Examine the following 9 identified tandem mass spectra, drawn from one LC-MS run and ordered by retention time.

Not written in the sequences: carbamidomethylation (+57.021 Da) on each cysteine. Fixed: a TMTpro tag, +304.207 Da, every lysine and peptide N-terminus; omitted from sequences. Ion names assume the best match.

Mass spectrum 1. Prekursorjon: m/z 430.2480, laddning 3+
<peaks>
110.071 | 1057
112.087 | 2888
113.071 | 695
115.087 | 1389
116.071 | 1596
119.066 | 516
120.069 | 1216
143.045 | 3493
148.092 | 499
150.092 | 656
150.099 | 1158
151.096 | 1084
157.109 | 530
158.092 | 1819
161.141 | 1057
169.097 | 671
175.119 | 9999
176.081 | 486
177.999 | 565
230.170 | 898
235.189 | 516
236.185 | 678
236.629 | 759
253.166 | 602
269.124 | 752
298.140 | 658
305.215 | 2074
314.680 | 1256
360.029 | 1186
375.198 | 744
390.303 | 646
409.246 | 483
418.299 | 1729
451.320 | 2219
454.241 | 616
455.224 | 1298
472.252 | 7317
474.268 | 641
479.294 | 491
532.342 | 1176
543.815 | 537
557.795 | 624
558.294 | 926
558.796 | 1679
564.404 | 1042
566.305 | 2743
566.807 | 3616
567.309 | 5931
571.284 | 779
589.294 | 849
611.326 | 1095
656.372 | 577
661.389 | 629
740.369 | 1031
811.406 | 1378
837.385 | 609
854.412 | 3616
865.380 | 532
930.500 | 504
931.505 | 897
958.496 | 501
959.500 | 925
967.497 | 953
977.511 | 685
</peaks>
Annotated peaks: y1 175.119, y3 375.198, y4 472.252, y4++ 236.629, y5++ 314.680, b1 418.299, b2 532.342, b3 661.389, b4++ 409.246, y1-H2O 157.109, y1-NH3 158.092, y4-H2O 454.241, y4-NH3 455.224, y5-NH3 611.326, y6-NH3 740.369, y7-NH3 854.412, a1 390.303, internal PAE 298.140, imm R-NH3 112.087, cleaved tag 305.215
What it could be:
1. LNERPAER | 99%
Theoretical neutral mass: 1287.7220 Da
Precursor mass error: +0.1 ppm
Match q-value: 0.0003
Organism: Homo sapiens

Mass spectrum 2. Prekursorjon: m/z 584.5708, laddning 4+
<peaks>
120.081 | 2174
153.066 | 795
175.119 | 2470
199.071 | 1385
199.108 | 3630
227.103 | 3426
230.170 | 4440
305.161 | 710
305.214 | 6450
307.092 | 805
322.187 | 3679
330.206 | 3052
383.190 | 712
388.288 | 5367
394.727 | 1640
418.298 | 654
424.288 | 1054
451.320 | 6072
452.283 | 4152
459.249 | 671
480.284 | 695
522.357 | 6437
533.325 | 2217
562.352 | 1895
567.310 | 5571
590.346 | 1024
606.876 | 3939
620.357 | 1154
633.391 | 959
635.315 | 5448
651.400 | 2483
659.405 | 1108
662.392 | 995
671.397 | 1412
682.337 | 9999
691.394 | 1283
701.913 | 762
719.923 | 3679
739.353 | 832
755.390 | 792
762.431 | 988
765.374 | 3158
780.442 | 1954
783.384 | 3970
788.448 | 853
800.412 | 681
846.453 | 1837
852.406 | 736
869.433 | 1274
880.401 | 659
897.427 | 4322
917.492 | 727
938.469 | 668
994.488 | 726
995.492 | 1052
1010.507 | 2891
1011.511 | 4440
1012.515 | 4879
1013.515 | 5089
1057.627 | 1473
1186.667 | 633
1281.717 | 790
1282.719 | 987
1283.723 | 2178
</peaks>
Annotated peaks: y1 451.320, y2 522.357, y3 651.400, y4 780.442, y5++ 606.876, y6++ 671.397, y7++ 719.923, y7+++ 480.284, b1 452.283, b2 567.310, b3 682.337, b4 783.384, b5 897.427, b6 994.488, y3-H2O 633.391, y4-H2O 762.431, y6-H2O++ 662.392, b4-H2O 765.374, b5-NH3 880.401, a1 424.288, a4 755.390, a5 869.433, internal PE-CO 199.108, internal PE 227.103, internal EK 562.352, internal PEK 659.405, internal EKE 691.394, internal PEKE 788.448, internal PEKEE 917.492, imm F 120.081, cleaved tag 305.214
What it could be:
1. FDDTNPEKEEAK | 99%
Theoretical neutral mass: 2334.2525 Da
Precursor mass error: +0.7 ppm
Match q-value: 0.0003
Organism: Homo sapiens

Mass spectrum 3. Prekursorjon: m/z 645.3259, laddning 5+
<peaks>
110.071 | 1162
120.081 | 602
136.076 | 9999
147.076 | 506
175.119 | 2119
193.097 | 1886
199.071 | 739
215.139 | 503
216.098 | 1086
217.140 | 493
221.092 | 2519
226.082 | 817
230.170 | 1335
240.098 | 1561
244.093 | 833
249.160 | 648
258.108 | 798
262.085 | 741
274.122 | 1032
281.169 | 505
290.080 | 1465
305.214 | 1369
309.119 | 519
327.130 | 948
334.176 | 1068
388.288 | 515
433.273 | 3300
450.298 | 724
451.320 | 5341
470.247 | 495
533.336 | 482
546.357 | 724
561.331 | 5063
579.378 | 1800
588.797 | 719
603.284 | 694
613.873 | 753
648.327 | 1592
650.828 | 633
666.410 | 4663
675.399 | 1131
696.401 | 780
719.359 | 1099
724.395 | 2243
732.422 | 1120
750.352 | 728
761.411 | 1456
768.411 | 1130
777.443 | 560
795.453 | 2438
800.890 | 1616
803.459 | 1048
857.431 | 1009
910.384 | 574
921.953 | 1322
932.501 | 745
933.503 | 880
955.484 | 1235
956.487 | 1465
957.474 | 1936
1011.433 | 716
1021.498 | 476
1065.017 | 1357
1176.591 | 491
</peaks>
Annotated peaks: y1 175.119, y4 470.247, y7 768.411, y11++ 650.828, y12++ 719.359, y13++ 800.890, y14++ 857.431, y15++ 921.953, y16++ 957.474, y17++ 1021.498, y18++ 1065.017, b1 433.273, b2 561.331, b3 724.395, a2 533.336, a3 696.401, internal QS 216.098, internal EQ-H2O 240.098, internal EQ 258.108, imm H 110.071, imm F 120.081, imm Y 136.076, cleaved tag 305.214
What it could be:
1. QQYIEQSQAEIYHNRFDAVQSAHR | 99%
Theoretical neutral mass: 3221.5927 Da
Precursor mass error: +0.1 ppm
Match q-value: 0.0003
Organism: Homo sapiens

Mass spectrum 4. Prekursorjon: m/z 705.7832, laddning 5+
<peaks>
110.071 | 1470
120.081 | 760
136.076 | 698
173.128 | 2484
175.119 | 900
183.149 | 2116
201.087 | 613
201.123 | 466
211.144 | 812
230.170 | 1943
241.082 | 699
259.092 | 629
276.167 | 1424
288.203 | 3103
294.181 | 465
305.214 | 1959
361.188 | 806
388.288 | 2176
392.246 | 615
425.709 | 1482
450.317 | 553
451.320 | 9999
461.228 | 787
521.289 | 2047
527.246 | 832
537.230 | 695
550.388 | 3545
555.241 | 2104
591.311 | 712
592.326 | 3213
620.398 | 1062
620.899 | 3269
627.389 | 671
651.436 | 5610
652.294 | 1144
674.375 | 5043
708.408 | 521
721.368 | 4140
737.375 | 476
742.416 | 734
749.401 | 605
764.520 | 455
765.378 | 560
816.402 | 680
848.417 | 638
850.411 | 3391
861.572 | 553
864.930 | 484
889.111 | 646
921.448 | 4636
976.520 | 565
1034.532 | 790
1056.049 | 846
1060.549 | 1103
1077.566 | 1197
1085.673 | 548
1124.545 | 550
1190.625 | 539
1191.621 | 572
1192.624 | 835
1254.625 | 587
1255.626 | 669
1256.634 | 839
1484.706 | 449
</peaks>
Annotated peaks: y1 451.320, y2 550.388, y3 651.436, y4 764.520, y5 861.572, y11++ 708.408, b1 392.246, b2 521.289, b3 592.326, b4 721.368, b5 850.411, b6 921.448, b7 1034.532, internal TV-CO 173.128, internal PI-CO 183.149, internal EA 201.087, internal TV 201.123, internal PI 211.144, internal EE-H2O 241.082, internal EE 259.092, internal PPGSSE 555.241, internal GHK 627.389, imm H 110.071, imm F 120.081, cleaved tag 305.214
What it could be:
1. SEAEEAITSFNGHKPPGSSEPITVK | 90%
Theoretical neutral mass: 3523.8980 Da
Precursor mass error: -5.2 ppm
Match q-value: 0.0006
Organism: Homo sapiens

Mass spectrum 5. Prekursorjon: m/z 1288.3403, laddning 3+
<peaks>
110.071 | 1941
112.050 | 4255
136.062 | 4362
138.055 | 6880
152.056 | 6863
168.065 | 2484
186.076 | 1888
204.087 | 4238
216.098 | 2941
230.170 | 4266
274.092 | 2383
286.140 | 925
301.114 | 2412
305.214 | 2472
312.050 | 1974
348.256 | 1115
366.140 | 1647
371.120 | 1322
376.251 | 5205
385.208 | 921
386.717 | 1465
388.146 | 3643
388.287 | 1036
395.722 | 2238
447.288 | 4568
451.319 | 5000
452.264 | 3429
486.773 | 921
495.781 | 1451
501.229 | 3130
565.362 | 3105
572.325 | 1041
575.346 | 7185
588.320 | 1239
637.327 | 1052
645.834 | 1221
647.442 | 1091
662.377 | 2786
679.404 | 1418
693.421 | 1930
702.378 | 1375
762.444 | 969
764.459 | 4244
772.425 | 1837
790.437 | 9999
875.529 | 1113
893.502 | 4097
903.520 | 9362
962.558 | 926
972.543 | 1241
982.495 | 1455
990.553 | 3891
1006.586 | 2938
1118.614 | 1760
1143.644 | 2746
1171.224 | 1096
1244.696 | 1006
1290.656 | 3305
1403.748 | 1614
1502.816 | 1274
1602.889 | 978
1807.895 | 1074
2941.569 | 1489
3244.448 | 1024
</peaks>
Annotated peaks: y1 451.319, y2 565.362, y3 693.421, y4 764.459, y5 893.502, y6 1006.586, y7 1143.644, y7++ 572.325, y8 1244.696, b1 376.251, b2 447.288, b3 575.346, b4 662.377, b5 790.437, b6 903.520, b7 990.553, b8 1118.614, b10 1290.656, b11 1403.748, b12 1502.816, b5-H2O 772.425, b7-H2O 972.543, a1 348.256, a5 762.444, a6 875.529, a7 962.558, internal QS 216.098, internal GDL 286.140, internal QGD 301.114, internal GDLV 385.208, internal SQGD 388.146, imm H 110.071, cleaved tag 305.214
What it could be:
1. AAQSQLSQGDLVVAIDGVNTDTMTHLEAQNK | 99%
Theoretical neutral mass: 3862.0028 Da
Precursor mass error: -1.0 ppm
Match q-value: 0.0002
Organism: Homo sapiens

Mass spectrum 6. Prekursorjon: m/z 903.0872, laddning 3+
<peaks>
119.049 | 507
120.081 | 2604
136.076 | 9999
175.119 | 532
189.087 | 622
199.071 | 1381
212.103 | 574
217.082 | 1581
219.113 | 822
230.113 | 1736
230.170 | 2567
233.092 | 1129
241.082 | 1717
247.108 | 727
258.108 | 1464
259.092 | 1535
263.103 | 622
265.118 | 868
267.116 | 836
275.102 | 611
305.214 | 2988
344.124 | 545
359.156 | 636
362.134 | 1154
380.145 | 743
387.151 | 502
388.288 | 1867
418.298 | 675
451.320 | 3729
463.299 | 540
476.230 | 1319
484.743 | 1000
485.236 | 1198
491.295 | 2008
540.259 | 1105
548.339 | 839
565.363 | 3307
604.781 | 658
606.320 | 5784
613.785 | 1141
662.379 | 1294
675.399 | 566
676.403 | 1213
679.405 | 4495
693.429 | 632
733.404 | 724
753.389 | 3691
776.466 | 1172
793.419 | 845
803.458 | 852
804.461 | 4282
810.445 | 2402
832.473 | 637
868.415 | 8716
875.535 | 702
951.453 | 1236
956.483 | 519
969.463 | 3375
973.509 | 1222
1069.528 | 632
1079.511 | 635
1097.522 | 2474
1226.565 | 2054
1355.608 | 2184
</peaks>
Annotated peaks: y1 451.320, y2 565.363, y3 679.405, y4 810.445, y5 973.509, b1 491.295, b2 606.320, b3 753.389, b4 868.415, b5 969.463, b6 1097.522, b7 1226.565, b8 1355.608, y2-NH3 548.339, y3-NH3 662.379, y4-NH3 793.419, y5-NH3 956.483, b5-H2O 951.453, b6-H2O 1079.511, a1 463.299, a6 1069.528, internal DT-CO 189.087, internal DT-H2O 199.071, internal TQ-H2O 212.103, internal DT 217.082, internal TQ 230.113, internal EE-H2O 241.082, internal QE 258.108, internal EE 259.092, internal DF 263.103, internal TQE 359.156, internal EYS-H2O 362.134, internal EYS 380.145, internal QEE 387.151, imm F 120.081, imm Y 136.076, cleaved tag 305.214
What it could be:
1. WDFDTQEEYSEYMNNK | 99%
Theoretical neutral mass: 2706.2405 Da
Precursor mass error: -0.3 ppm
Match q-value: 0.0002
Organism: Homo sapiens

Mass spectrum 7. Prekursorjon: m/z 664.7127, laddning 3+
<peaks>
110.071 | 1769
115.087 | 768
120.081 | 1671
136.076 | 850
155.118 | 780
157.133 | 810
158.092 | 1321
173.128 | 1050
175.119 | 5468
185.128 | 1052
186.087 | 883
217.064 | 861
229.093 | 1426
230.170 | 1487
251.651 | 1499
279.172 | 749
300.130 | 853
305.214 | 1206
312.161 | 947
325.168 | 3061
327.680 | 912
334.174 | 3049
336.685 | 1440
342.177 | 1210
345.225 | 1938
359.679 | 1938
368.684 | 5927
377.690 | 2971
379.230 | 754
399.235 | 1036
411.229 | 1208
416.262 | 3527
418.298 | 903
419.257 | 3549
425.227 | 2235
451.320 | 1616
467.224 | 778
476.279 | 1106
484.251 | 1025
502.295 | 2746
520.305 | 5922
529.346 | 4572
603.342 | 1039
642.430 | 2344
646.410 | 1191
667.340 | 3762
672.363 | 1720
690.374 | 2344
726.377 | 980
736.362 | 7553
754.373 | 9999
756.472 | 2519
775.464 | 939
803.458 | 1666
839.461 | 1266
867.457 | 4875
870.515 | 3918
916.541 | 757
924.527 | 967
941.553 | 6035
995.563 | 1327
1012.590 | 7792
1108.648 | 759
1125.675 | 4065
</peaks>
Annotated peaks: y1 175.119, y3 345.225, y4 416.262, y5 529.346, y6 642.430, y7 756.472, y8 870.515, y9 941.553, y10 1012.590, y11 1125.675, b1 419.257, b2 520.305, b3 667.340, b4 754.373, b5 867.457, y1-NH3 158.092, y4-NH3 399.235, y9-NH3 924.527, y10-NH3 995.563, y11-NH3 1108.648, b2-H2O 502.295, b3-CH4SO 603.342, b4-CH4SO 690.374, b4-H2O 736.362, b5-CH4SO 803.458, b6-CH4SO 916.541, a4 726.377, a5 839.461, internal LA-CO 157.133, internal LA 185.128, internal AN 186.087, internal NN 229.093, internal ANN 300.130, internal NNL 342.177, cleaved tag 305.214
What it could be:
1. NTM(+15.99)SLLAANNLLAGLR | 99%
Theoretical neutral mass: 1991.1158 Da
Precursor mass error: +0.2 ppm
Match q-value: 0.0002
Organism: Homo sapiens

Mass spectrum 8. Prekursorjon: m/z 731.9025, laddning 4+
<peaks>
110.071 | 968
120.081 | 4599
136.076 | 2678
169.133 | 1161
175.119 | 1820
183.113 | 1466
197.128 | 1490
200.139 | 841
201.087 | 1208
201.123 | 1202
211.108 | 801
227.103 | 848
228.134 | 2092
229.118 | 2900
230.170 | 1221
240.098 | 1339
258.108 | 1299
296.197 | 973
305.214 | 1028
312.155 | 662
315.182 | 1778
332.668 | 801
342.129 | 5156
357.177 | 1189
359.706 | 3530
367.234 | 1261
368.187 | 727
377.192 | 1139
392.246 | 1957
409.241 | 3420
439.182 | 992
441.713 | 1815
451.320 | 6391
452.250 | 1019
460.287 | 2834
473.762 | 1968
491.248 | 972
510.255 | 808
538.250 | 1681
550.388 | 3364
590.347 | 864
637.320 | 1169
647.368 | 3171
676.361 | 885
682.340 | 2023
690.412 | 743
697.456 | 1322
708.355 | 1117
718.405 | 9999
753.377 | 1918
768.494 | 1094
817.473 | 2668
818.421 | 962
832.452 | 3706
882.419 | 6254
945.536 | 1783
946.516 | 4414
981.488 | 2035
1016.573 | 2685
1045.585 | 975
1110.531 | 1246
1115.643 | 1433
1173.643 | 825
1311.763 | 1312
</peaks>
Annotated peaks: y1 175.119, y4 460.287, y6 676.361, y8 832.452, y9 945.536, y10 1016.573, y11 1115.643, y13 1311.763, b1 392.246, b3 590.347, b4 647.368, b5 718.405, b6 817.473, b7 946.516, b8 1045.585, b9 1173.643, a5 690.412, internal GAV 228.134, internal PVV 296.197, internal DPV 312.155, internal PED 342.129, internal EVQ 357.177, internal PVVA 367.234, internal PEDP 439.182, internal PEDPV 538.250, internal PEDPVV 637.320, cleaved tag 305.214
What it could be:
1. SPTGAVEVQVPEDPVVALVGTDATLR | 99%
Theoretical neutral mass: 2923.5827 Da
Precursor mass error: -0.6 ppm
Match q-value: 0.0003
Organism: Homo sapiens
Likely interfering peptide: M(+15.99)TEAEVEQLLAGQEDANGCINYEAFVK [z=5] - y1 451.320, y2 550.388, b3 682.340, y3 697.456, b4 753.377, y4 768.494, b5 882.419, b6 981.488, b7 1110.531

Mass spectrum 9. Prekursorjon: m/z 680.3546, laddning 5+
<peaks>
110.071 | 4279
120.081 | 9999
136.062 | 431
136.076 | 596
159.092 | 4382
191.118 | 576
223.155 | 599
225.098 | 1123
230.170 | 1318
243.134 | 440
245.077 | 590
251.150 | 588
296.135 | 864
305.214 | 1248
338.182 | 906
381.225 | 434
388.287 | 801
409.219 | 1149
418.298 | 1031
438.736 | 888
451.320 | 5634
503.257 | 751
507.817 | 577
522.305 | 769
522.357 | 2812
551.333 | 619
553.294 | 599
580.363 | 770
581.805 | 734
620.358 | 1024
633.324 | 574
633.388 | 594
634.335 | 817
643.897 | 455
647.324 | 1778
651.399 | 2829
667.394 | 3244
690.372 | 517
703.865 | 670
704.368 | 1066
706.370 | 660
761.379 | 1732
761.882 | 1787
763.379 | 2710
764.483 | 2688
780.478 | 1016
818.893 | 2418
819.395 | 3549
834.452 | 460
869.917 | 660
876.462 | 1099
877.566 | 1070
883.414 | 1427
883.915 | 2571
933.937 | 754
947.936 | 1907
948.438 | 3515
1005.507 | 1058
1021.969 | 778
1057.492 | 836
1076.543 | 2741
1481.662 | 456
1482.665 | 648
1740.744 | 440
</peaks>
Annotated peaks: y1 451.320, y2 522.357, y3 651.399, y4 764.483, y5 877.566, y6++ 507.817, y7++ 551.333, b1 418.298, b3 620.358, b5 834.452, b7++ 553.294, b8++ 581.805, b9++ 647.324, b10++ 703.865, b11++ 761.379, b12++ 818.893, b13++ 883.414, b14++ 947.936, y3-H2O 633.388, internal HL-CO 223.155, internal SH 225.098, internal IE 243.134, internal DE 245.077, internal HL 251.150, internal ASH 296.135, internal SHL 338.182, internal LASH 409.219, imm H 110.071, imm F 120.081, cleaved tag 305.214, b10++ 13C 704.368, b11++ 13C 761.882, b12++ 13C 819.395, b13++ 13C 883.915, b14++ 13C 948.438
What it could be:
1. LSDVDRDGMLDDEEFALASHLIEAK | 99%
Theoretical neutral mass: 3396.7368 Da
Precursor mass error: -0.1 ppm
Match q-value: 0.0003
Organism: Homo sapiens

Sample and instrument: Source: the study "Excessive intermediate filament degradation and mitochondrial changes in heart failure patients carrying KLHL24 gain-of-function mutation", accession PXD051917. Derived from Homo sapiens. Peptides were produced with trypsin as the protease. Precursors were fragmented using HCD; instrument: Orbitrap Exploris 480.